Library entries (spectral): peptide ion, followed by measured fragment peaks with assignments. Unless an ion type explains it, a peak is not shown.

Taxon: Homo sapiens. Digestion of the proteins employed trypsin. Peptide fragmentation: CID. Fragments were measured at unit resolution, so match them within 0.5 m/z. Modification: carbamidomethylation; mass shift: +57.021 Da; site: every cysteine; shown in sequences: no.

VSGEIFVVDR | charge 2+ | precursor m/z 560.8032
635.37 ... 100 [y5];
551.99 ... 51 [p-H2O²⁺];
934.54 ... 49 [y8];
636.35 ... 47 [y5+i];
748.46 ... 44 [y6];
486.28 ... 33 [b5];
935.53 ... 30 [y8+i];
389.24 ... 27 [y3];
488.28 ... 25 [y4];
749.44 ... 24 [y6+i];
633.32 ... 18 [b6];
732.42 ... 17 [b7];
373.17 ... 15 [b4];
244.12 ... 14 [b3];
487.25 ... 13 [b5+i];
1021.58 ... 13 [y9];
290.11 ... 12 [y2];
831.53 ... 11 [b8];
458.29 ... 10 [a5];
187.05 ... 10 [b2];
1022.60 ... 10 [y9+i];
733.41 ... 10 [b7+i];
511.45 ... 9 [y9²⁺];
634.48 ... 7 [b6+i];
615.25 ... 6 [b6-H2O];
226.09 ... 6 [b3-H2O];
390.27 ... 6 [y3+i];
175.13 ... 6 [y1];
832.52 ... 5 [b8+i]
Conf.: almost certain, 99%

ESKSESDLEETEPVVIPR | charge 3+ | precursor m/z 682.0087
340.83 ... 100 [y6²⁺];
830.67 ... 68 [b15²⁺];
887.15 ... 67 [b16²⁺];
609.47 ... 66 [b11-H2O²⁺];
385.22 ... 61 [y3];
484.26 ... 53 [y4];
1364.60 ... 49 [b12];
618.45 ... 46 [b11²⁺];
272.09 ... 41 [y2];
809.58 ... 32 [y7];
583.46 ... 31 [y5];
1365.64 ... 30 [b12+i];
568.02 ... 28 [b10²⁺];
877.87 ... 27 [b16-H2O²⁺];
910.56 ... 22 [y8];
1005.53 ... 22 [b9];
662.43 ... 22 [y6-H2O];
781.11 ... 20 [b14²⁺];
731.65 ... 18 [b13²⁺];
876.46 ... 18 [b8];
1134.59 ... 18 [b10];
485.37 ... 18 [y4+i];
858.44 ... 17 [b8-H2O];
914.78 ... 17 [y16²⁺];
255.14 ... 16 [y2-NH3];
1116.43 ... 13 [b10-H2O];
810.59 ... 12 [y7+i];
771.98 ... 12 [b14-H2O²⁺];
1006.56 ... 12 [b9+i]
Conf.: almost certain, 99%

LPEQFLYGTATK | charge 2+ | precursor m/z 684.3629
628.01 ... 100 [y11²⁺];
640.41 ... 22 [y6];
900.57 ... 22 [y8];
753.49 ... 17 [y7];
675.49 ... 17 [p-H2O²⁺];
1028.62 ... 15 [y9];
1157.75 ... 15 [y10];
477.38 ... 14 [y5];
619.09 ... 12 [y11-H2O²⁺];
901.59 ... 10 [y8+i];
1158.66 ... 9 [y10+i];
615.36 ... 8 [b5];
1029.62 ... 8 [y9+i];
641.40 ... 5 [y6+i];
754.46 ... 5 [y7+i];
891.53 ... 5 [b7];
728.39 ... 5 [b6];
1011.59 ... 4 [y9-NH3];
468.33 ... 4 [b4];
420.26 ... 4 [y4];
478.34 ... 3 [y5+i];
622.46 ... 3 [y6-H2O];
1221.62 ... 2 [b11];
340.26 ... 2 [b3];
1139.66 ... 2 [y10-H2O];
319.25 ... 2 [y3];
1203.62 ... 2 [b11-H2O];
597.49 ... 2 [b5-H2O];
1254.75 ... 2 [y11]
Conf.: almost certain, 99%